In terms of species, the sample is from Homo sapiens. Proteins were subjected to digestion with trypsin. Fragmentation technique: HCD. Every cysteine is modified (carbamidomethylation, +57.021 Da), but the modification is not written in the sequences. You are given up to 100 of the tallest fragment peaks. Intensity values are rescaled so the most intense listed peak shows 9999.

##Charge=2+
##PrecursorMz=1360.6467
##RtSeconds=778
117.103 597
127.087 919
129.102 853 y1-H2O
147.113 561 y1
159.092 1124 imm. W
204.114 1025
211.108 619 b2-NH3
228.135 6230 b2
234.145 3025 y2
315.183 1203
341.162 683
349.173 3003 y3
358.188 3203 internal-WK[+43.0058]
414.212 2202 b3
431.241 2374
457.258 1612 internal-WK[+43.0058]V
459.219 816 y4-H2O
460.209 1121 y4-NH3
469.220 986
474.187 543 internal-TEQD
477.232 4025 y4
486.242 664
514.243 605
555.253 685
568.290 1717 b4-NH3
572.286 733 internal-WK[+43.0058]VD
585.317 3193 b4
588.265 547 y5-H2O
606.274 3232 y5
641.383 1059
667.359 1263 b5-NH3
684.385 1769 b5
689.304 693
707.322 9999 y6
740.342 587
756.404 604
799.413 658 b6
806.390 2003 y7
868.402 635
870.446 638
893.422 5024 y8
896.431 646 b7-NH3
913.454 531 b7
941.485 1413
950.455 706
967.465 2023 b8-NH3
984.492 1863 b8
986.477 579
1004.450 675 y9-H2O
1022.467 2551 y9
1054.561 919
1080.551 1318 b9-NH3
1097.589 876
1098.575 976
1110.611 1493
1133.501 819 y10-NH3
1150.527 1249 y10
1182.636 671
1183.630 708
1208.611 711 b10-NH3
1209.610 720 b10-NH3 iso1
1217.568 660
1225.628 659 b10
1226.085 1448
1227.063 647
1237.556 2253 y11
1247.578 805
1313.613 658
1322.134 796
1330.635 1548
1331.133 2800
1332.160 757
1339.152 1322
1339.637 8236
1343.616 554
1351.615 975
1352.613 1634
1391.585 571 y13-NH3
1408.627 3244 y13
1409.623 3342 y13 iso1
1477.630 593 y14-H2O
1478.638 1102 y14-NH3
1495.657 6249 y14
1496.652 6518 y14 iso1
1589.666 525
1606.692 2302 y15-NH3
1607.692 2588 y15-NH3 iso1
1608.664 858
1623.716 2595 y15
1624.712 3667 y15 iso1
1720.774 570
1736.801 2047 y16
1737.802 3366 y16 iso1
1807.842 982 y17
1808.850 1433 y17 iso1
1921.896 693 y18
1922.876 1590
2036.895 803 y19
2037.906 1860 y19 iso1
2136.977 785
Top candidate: VQWK[+43.0058]VDNALQSGNSQESVTEQDSK
Chance of being right: 99%
Molecular formula: C112H178N34O45
Precursor mass error: +3.8 ppm
Cleavages seen: 21 of 23
Neutral mass: 2719.279 Da
Residues whose order the peaks leave open: V1-Q2, G12-N13